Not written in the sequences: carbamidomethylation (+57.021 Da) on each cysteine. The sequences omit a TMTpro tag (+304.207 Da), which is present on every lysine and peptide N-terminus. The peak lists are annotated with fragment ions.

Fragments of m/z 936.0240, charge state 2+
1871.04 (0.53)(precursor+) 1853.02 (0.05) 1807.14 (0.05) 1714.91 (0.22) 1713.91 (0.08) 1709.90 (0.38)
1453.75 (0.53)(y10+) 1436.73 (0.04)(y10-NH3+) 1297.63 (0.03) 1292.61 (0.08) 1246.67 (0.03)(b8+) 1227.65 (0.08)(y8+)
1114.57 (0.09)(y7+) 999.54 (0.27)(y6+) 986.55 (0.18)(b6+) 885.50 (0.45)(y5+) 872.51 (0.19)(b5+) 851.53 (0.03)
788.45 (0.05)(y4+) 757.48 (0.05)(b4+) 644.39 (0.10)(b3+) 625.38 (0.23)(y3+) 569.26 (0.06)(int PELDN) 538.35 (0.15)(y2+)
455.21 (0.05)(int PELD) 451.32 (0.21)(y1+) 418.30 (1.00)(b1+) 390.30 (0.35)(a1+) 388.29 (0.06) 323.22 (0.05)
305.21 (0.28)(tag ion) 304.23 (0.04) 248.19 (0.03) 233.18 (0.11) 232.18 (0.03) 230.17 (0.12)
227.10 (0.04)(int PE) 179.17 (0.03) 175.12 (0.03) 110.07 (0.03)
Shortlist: {"LPELDNPYSSK": "99%"}
Calculated mass: 1870.0333 Da
Precursor mass error: +0.1 ppm
Intensity explained: 77%
Bond coverage: 9 of 10
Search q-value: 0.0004
From protein: Protein transport protein Sec24D (SEC24D, A0A9F2R692)
Protein's organism: Python bivittatus
Measured neutral mass: 1870.033 Da
Residues whose order the peaks leave open: P2-E3

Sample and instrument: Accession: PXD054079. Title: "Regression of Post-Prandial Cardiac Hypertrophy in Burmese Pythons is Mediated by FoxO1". The sample was obtained from Python bivittatus. Conditions of this sample: material: heart ventricle tissue; mixed: pooled feeding timepoints (TMT multiplex). Cleavage enzyme: trypsin. Spectrometer: Q Exactive HF-X. Fragment peaks have been charge-reduced to 1+ wherever their charge could be determined.